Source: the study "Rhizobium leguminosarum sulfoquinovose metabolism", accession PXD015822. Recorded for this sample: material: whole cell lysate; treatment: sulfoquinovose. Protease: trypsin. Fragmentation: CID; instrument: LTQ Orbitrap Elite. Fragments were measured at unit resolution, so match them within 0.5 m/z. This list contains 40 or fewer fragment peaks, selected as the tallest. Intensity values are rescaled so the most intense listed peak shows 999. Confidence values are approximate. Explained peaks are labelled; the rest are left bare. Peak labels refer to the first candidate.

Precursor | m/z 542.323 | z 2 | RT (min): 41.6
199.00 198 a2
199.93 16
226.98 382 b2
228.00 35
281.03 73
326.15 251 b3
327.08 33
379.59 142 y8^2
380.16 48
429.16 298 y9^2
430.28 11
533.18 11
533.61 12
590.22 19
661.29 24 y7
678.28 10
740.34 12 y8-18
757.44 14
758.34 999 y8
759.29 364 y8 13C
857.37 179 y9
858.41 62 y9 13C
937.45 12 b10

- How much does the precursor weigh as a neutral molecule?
  Computed: 1082.631 Da. Method: (m/z − 1.00728) × 2.

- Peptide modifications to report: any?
  Nope.

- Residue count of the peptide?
  11 residues.

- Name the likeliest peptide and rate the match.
  LLVPAGTEGVK
Match confidence: 0.99